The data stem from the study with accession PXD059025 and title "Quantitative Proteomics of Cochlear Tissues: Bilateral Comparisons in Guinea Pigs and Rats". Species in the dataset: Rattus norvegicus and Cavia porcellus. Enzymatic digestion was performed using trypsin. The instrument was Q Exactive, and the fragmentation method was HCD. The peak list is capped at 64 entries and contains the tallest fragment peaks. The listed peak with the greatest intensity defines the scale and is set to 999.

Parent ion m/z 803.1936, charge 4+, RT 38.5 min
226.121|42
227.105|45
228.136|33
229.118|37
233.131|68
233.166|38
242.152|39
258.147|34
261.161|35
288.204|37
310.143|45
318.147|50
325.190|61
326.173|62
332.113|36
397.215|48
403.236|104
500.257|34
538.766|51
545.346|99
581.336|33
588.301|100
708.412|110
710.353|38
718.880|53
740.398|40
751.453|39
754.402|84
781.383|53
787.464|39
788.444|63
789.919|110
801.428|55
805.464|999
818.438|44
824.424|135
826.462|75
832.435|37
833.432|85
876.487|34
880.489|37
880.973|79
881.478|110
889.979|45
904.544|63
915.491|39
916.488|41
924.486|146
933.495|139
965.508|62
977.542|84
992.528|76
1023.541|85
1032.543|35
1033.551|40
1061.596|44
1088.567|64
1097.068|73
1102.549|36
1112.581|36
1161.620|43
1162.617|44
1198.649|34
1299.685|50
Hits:
1. ITNNVQRPGFATHAASISPTELVPYGLSLR, confident
PTMs: none | Elemental formula: C143H229N41O43 | Calculated mass: 3208.6993 Da | Mass error: +14.3 ppm | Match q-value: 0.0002 | Source protein: Integrin beta-4 (Itgb4, Q64632) | Protein's organism: Rattus norvegicus | Measured neutral mass: 3208.745 Da | Stretches of unproven order: I1-R7, P8-A11, P19-T20, L22-V23, G26-S28, L29-R30
Labelled peaks:
* 228.136 = int. VQ
* 258.147 = int. GLS
* 288.204 = y2
* 318.147 = int. PYG
* 403.236 = y7(2+)
* 545.346 = y5
* 708.412 = y6
* 718.880 = b13(2+)
* 754.402 = b14(2+)
* 788.444 = y7-NH3
* 789.919 = b15(2+)
* 805.464 = y7
* 824.424 = b16-H2O(2+)
* 826.462 = b7
* 833.432 = b16(2+)
* 880.973 = b17-H2O(2+)
* 881.478 = b17-H2O(2+)+i
* 889.979 = b17(2+)
* 924.486 = b18-H2O(2+)
* 933.495 = b18(2+)
* 1023.541 = b20-H2O(2+)
* 1032.543 = b20(2+)
* 1033.551 = y20-NH3(2+)
* 1097.068 = b21(2+)
* 1198.649 = b11
* 1299.685 = b12